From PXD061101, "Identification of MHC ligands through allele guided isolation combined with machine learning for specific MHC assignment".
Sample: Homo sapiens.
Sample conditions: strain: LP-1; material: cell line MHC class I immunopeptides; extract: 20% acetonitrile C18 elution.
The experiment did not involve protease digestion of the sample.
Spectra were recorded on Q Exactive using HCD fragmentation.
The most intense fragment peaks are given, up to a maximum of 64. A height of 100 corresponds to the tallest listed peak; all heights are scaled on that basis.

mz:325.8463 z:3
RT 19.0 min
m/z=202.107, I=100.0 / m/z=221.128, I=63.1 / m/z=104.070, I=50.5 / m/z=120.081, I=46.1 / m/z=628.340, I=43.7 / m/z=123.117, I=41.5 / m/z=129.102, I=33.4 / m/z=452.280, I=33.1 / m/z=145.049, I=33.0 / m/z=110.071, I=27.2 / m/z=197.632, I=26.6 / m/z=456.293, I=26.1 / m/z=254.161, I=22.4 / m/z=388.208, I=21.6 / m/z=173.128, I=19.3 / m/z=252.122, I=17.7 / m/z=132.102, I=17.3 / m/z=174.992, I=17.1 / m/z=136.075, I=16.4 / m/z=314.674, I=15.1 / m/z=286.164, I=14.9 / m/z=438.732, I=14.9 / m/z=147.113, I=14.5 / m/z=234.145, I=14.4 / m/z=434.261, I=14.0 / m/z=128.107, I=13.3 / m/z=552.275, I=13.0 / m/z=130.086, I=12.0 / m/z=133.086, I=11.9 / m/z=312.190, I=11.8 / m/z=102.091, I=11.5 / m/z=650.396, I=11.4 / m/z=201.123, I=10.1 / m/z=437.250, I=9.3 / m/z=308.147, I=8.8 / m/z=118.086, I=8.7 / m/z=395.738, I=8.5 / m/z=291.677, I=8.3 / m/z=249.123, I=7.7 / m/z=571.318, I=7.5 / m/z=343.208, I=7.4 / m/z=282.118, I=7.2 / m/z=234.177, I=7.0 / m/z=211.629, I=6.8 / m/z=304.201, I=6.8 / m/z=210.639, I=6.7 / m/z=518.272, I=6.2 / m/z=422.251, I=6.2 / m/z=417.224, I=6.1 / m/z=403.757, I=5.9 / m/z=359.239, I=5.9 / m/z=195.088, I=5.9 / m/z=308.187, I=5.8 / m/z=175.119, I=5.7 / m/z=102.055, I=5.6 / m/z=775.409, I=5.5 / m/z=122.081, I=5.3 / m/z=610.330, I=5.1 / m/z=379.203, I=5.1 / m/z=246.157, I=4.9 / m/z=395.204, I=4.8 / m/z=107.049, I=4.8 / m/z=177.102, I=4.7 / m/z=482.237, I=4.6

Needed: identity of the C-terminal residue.
Residue: lysine (K).

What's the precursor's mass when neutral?
M = (m/z − 1.00728) × 3 = 974.517 Da.

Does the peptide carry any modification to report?
No, none to report.

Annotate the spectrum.
H immonium (110.07); F immonium (120.08); y1-H2O (129.10); y1-NH3 (130.09); y1 (147.11); a2 (173.13); b2 (201.12); y2 (234.15); int. GHS (282.12); y5(2+) (286.16); y6(2+) (314.67); y7-H2O(2+) (379.20); y7(2+) (388.21); int. GHSL (395.20); y4 (434.26); y8(2+) (438.73); y5 (571.32); y6-H2O (610.33); y6 (628.34); y7 (775.41)

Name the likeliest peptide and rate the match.
VTFGHSLSK (confidence 0.99)

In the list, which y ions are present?
y1, y2, y4, y5, y6, y7 and y8.

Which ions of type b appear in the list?
b2.